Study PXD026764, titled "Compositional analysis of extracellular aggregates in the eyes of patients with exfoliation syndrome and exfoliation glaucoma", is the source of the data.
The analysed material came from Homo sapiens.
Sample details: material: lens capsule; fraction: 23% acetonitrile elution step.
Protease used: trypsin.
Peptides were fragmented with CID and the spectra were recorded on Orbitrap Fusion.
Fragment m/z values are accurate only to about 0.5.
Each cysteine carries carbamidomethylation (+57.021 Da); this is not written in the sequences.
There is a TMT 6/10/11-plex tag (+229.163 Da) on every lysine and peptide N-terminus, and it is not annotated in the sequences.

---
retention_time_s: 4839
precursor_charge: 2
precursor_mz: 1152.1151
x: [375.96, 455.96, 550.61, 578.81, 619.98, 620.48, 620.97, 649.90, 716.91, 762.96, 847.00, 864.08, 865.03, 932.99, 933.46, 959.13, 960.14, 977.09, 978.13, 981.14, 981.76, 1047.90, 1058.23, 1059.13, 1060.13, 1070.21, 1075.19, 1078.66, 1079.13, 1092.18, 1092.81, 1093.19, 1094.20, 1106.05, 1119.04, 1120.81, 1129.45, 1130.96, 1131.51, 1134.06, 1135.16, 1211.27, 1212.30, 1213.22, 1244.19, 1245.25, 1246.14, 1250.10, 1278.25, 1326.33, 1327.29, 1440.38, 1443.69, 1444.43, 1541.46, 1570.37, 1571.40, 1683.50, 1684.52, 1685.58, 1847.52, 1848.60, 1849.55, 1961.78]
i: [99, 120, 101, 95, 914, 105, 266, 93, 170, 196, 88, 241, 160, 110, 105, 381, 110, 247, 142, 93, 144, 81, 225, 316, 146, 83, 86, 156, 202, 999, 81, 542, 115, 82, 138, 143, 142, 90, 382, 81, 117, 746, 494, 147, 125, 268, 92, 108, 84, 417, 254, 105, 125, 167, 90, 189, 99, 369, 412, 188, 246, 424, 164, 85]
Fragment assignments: y1 +K = 375.96; y3 +PF = 619.98; y8 = 1211.27; y9 +D = 1326.33; b3 +EYG = 578.81; b4 +A = 649.90; b5 +L = 762.96; b6 +T = 864.08; b7 +I = 977.09; b8 +D = 1092.18; b10 +GE = 1278.25; b12 +EY = 1570.37; b13 +I = 1683.50; b7-H2O = 959.13; b6 iso1 = 865.03; b7-H2O iso1 = 960.14; b7 iso1 = 978.13; y8 iso1 = 1212.30; y9 iso1 = 1327.29; b12 iso1 = 1571.40; b13 iso1 = 1684.52
Match: EYGALTIDGEEYIPFK
Posterior probability: 99%
Mods: only the fixed ones | Mass error: +0.8 ppm | Matched intensity: 50% | Protein's organism: Homo sapiens | Termini: one end was not made by the enzyme